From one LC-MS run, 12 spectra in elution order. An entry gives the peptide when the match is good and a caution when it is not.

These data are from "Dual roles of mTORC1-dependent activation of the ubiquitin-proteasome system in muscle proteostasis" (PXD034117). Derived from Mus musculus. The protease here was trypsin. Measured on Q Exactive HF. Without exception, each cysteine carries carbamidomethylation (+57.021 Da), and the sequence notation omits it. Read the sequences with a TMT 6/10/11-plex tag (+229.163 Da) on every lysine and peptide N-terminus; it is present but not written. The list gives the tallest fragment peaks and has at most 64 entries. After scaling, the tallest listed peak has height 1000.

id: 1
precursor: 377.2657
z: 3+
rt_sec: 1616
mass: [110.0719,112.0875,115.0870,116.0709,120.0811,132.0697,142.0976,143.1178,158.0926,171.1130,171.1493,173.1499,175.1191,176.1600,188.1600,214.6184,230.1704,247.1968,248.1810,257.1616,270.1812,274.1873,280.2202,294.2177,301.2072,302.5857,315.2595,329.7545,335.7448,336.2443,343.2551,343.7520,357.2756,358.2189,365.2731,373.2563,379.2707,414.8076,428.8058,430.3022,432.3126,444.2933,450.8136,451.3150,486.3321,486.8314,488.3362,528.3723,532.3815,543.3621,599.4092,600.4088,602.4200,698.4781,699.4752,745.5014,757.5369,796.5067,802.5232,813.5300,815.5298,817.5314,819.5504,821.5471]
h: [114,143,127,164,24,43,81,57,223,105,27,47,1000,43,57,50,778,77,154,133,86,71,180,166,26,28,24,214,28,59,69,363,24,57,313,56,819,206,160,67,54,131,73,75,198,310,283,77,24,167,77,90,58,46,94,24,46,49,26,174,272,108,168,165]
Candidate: unidentified

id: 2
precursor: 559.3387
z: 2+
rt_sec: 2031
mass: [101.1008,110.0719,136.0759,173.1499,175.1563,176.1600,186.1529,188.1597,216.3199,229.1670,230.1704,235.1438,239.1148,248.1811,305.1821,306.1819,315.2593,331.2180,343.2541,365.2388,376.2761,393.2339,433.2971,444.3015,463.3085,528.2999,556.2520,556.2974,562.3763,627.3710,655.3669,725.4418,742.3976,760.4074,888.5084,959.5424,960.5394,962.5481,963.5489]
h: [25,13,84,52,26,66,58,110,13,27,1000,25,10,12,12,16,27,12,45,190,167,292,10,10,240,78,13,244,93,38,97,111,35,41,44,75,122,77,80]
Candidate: unassigned

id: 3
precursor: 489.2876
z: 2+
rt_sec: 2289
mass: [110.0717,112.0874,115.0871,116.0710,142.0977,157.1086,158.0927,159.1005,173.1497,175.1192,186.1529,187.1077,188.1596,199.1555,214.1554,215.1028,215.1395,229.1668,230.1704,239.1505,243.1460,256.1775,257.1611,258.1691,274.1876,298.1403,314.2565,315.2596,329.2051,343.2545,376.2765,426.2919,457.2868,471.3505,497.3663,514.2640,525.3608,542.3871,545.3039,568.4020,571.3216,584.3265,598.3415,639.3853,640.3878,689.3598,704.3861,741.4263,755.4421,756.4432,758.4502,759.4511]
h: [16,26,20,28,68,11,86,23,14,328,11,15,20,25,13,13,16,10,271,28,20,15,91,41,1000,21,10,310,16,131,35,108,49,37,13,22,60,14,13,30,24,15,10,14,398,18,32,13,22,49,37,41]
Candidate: unknown

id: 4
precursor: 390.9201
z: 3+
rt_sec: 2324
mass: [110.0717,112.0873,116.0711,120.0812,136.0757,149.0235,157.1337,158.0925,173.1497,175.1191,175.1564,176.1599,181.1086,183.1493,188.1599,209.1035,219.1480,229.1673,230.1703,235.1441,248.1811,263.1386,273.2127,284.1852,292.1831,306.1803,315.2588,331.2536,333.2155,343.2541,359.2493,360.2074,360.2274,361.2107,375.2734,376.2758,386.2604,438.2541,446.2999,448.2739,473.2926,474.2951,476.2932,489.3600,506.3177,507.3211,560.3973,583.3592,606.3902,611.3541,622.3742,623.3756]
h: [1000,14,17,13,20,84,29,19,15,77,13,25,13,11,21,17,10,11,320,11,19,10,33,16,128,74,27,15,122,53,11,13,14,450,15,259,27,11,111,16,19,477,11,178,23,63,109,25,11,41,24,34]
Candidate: unidentified

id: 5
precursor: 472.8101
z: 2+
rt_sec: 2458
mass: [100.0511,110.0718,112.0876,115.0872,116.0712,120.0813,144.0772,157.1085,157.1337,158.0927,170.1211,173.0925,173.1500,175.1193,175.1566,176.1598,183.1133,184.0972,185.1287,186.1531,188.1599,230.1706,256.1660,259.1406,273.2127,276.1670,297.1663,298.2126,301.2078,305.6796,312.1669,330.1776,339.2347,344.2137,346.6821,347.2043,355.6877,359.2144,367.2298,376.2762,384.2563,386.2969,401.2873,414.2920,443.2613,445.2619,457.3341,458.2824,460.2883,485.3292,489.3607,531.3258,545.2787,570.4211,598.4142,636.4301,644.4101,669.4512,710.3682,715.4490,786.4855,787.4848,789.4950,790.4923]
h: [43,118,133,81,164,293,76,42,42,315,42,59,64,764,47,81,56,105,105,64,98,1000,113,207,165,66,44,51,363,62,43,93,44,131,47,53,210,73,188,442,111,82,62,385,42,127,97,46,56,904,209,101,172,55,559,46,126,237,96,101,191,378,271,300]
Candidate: ALALTAR 30%; else ALALATR 25%
Annotation (top candidate):
175.1193	y1
347.2043	y3
460.2883	y4
531.3258	y5
644.4101	y6
301.2078	b1
414.2920	b2
485.3292	b3
598.4142	b4
157.1085	y1-H2O
158.0927	y1-NH3
330.1776	y3-NH3
443.2613	y4-NH3
273.2127	a1
386.2969	a2
457.3341	a3
570.4211	a4
298.2126	int LAL
112.0876	imm R-NH3
230.1706	cleaved tag

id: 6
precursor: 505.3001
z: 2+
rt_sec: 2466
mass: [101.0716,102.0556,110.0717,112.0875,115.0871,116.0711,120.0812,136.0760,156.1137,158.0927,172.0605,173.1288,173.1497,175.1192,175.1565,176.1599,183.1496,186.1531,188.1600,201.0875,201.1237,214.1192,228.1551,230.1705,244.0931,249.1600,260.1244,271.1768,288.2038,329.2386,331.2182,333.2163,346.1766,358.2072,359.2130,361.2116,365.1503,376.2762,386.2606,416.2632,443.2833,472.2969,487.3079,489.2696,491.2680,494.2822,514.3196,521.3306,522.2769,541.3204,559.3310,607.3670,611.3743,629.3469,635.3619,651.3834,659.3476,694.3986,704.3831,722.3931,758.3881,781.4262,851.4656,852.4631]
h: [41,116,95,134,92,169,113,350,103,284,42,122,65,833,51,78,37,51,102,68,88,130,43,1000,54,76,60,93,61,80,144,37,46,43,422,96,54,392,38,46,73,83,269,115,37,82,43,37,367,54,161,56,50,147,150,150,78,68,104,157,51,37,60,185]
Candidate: unidentified

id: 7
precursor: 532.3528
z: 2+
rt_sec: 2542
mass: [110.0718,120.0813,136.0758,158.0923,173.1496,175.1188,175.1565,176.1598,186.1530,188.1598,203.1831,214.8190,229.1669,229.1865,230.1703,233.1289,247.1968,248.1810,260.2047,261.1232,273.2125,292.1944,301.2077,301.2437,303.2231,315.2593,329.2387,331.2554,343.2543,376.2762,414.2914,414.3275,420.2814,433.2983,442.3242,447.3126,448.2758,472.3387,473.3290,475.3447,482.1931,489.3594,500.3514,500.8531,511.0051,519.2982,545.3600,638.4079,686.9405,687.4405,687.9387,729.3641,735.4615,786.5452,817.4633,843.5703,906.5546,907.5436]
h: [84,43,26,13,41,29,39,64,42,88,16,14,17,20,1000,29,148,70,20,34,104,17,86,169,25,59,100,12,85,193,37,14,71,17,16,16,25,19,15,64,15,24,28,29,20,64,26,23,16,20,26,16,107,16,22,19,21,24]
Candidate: VPPIPRR 15%; else VPPLPRR 15%
Annotation (top candidate):
175.1188	y1
638.4079	y5
735.4615	y6
329.2387	b1
158.0923	y1-NH3
301.2437	a1
230.1703	cleaved tag

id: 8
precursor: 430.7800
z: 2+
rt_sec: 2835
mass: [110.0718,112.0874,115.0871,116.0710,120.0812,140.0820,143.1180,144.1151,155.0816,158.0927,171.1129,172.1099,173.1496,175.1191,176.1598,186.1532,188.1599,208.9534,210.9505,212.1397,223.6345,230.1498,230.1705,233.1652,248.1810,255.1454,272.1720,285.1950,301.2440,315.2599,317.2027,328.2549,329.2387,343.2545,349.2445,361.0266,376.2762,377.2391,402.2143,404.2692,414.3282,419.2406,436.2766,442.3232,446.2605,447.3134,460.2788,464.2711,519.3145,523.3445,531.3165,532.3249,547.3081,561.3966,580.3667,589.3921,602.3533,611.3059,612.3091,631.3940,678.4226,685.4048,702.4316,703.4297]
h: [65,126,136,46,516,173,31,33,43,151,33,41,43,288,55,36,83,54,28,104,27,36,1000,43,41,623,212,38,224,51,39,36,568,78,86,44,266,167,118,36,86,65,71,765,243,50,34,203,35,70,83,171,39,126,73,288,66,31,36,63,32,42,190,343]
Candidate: none found

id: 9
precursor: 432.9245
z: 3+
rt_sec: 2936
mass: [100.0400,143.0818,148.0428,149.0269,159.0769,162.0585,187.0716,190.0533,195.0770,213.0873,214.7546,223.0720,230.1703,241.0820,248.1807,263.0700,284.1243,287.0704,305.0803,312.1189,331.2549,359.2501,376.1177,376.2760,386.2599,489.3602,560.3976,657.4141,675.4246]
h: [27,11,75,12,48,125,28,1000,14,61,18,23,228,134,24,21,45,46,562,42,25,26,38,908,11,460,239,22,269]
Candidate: unknown

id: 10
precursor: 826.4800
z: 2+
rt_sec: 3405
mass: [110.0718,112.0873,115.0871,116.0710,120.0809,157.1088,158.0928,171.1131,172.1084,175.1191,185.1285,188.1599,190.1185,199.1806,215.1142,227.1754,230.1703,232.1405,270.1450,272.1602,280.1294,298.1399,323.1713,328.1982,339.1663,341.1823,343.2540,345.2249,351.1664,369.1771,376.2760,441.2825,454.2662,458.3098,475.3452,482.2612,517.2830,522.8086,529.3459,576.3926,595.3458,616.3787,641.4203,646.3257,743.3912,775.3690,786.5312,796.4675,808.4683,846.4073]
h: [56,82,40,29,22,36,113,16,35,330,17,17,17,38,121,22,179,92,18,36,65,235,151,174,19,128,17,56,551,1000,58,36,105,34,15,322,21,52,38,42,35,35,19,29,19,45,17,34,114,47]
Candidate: unknown

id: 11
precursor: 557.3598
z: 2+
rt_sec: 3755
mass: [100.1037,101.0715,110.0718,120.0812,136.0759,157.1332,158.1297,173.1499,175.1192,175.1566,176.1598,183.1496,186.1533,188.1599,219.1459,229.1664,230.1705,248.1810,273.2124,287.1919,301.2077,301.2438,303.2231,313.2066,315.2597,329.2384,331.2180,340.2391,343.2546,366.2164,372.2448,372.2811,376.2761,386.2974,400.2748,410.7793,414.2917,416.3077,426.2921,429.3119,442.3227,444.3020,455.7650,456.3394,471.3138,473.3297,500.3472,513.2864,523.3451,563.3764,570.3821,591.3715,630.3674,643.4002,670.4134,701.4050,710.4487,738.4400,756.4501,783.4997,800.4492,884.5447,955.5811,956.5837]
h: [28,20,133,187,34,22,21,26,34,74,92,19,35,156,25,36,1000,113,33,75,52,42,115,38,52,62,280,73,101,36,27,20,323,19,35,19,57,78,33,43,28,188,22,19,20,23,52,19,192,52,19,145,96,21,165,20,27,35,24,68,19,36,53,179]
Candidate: no peptide assigned

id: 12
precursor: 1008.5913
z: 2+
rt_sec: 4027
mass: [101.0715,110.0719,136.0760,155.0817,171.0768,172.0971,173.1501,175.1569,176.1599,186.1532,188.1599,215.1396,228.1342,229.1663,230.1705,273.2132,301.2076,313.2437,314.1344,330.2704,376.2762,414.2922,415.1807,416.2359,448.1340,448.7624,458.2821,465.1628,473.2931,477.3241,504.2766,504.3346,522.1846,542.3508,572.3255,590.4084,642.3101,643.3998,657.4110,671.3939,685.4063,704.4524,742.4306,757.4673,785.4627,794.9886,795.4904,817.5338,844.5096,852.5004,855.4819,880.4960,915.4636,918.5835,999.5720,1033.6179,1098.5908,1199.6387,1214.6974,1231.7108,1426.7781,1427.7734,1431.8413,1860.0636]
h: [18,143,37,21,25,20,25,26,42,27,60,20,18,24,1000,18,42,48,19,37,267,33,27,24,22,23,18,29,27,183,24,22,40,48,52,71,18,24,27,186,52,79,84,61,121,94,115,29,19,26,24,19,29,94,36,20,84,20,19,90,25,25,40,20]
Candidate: none found